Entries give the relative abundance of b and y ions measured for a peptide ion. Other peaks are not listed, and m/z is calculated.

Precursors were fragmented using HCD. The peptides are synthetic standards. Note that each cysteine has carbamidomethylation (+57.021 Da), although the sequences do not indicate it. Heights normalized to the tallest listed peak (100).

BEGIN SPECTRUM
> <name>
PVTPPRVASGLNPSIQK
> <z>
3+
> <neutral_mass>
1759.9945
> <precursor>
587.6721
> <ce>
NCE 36
m/z       abundance Ion
-----------------------------
147.113   33.0      y1
197.128   100.0     b2
275.171   42.0      y2
298.176   41.0      b3
388.255   19.0      y3
572.340   69.0      y5
595.338   19.0      b12++
683.894   9.0       y13++
686.383   20.0      y6
732.420   81.0      y14++
782.944   73.0      y15++
832.478   36.0      y16++
962.542   9.0       b10
1075.626  7.0       b11
1189.669  30.0      b12
END SPECTRUM

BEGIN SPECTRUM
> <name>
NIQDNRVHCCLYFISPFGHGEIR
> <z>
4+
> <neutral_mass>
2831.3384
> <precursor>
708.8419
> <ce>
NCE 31
m/z       abundance Ion
-----------------------------
175.119   24.1      y1
228.134   20.4      b2
288.203   40.7      y2
306.167   31.5      y5++
334.677   14.8      y6++
356.193   5.6       b3
408.212   7.4       y7++
417.246   3.7       y3
456.738   66.7      y8++
471.220   3.7       b4
474.267   38.9      y4
489.249   7.4       b8++
500.254   37.0      y9++
556.796   7.4       y10++
569.265   13.0      b9++
611.326   25.9      y5
630.330   5.6       y11++
649.280   29.6      b10++
668.347   59.3      y6
705.822   51.9      b11++
711.862   7.4       y12++
741.364   3.7       b6
768.404   5.6       y13++
787.354   57.4      b12++
815.416   35.2      y7
826.392   7.4       y20+++
840.432   16.7      b7
848.419   7.4       y14++
860.888   33.3      b13++
869.078   9.3       y21+++
912.469   100.0     y8
917.430   9.3       b14++
928.435   5.6       y15++
960.946   3.7       b15++
977.491   18.5      b8
999.501   64.8      y9
1112.585  18.5      y10
1259.653  11.1      y11
1422.716  5.6       y12
END SPECTRUM

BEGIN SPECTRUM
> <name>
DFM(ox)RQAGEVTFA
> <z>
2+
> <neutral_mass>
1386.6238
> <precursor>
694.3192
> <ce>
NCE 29
m/z       abundance Ion
-----------------------------
237.123   95.0      y2
263.103   5.0       b2
338.171   22.0      y3
383.171   3.0       b6++
410.138   2.0       b3
411.682   5.0       b7++
437.239   3.0       y4
476.203   43.0      b8++
525.737   15.0      b9++
566.239   6.0       b4
576.261   40.0      b10++
649.795   4.0       b11++
765.335   28.0      b6
822.356   15.0      b7
951.399   100.0     b8
978.500   2.0       y9
1050.467  55.0      b9
1151.515  52.0      b10
END SPECTRUM

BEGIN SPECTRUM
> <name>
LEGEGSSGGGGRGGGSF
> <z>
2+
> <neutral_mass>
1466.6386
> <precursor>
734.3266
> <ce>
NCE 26
m/z       abundance Ion
-----------------------------
166.086   4.0       y1
243.134   60.0      b2
253.118   4.0       y2
300.155   20.0      b3
429.198   28.0      b4
486.219   4.0       b5
520.231   12.0      y13++
573.251   8.0       b6
584.753   4.0       y14++
608.271   8.0       b15++
613.263   100.0     y15++
637.305   8.0       y7
651.787   24.0      b16++
660.284   8.0       b7
677.785   28.0      y16++
694.327   16.0      y8
751.348   28.0      y9
808.370   60.0      y10
895.402   60.0      y11
982.434   28.0      y12
1039.455  68.0      y13
1044.470  4.0       b12
1168.498  8.0       y14
1225.519  48.0      y15
END SPECTRUM

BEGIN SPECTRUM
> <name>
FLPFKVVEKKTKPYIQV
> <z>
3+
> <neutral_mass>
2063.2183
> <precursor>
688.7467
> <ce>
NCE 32
m/z       abundance Ion
-----------------------------
118.086   8.0       y1
246.145   22.0      y2
261.160   34.0      b2
358.213   2.0       b3
359.229   6.0       y3
488.795   2.0       y8++
552.842   8.0       y9++
608.876   2.0       b10++
619.345   22.0      y5
666.898   4.0       y11++
716.432   8.0       y12++
732.444   5.0       b6
747.440   6.0       y6
771.974   8.0       b13++
780.480   58.0      y13++
848.488   12.0      y7
853.506   10.0      b14++
854.014   19.0      y14++
902.540   100.0     y15++
910.048   4.0       b15++
959.082   2.0       y16++
960.555   3.0       b8
976.583   11.0      y8
1088.650  5.0       b9
1104.678  8.0       y9
1233.720  6.0       y10
1332.789  10.0      y11
1431.857  4.0       y12
1559.952  3.0       y13
END SPECTRUM

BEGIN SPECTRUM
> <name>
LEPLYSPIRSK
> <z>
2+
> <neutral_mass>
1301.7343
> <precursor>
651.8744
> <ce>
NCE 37
m/z       abundance Ion
-----------------------------
147.113   2.0       y1
234.145   2.0       y2
243.134   16.0      b2
300.695   2.0       y5++
340.187   3.0       b3
344.211   1.0       y6++
390.246   3.0       y3
425.743   1.0       y7++
482.285   2.0       y8++
503.330   2.0       y4
530.811   13.0      y9++
600.383   38.0      y5
687.415   55.0      y6
850.478   100.0     y7
963.562   29.0      y8
1060.615  40.0      y9
END SPECTRUM

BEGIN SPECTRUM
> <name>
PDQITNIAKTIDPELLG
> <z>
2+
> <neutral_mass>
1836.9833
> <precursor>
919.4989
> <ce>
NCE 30
m/z       abundance Ion
-----------------------------
189.123   16.0      y2
213.087   24.0      b2
302.207   9.0       y3
341.146   100.0     b3
454.230   35.0      b4
528.303   41.0      y5
655.851   23.0      b12++
756.414   13.0      y7
768.899   42.0      b14++
782.404   41.0      b7
825.441   28.0      b15++
853.441   17.0      b8
857.461   17.0      y8
881.983   12.0      b16++
985.556   6.0       y9
1056.594  12.0      y10
1082.584  12.0      b10
1195.668  13.0      b11
1283.721  9.0       y12
1310.695  65.0      b12
1384.768  14.0      y13
1536.790  7.0       b14
END SPECTRUM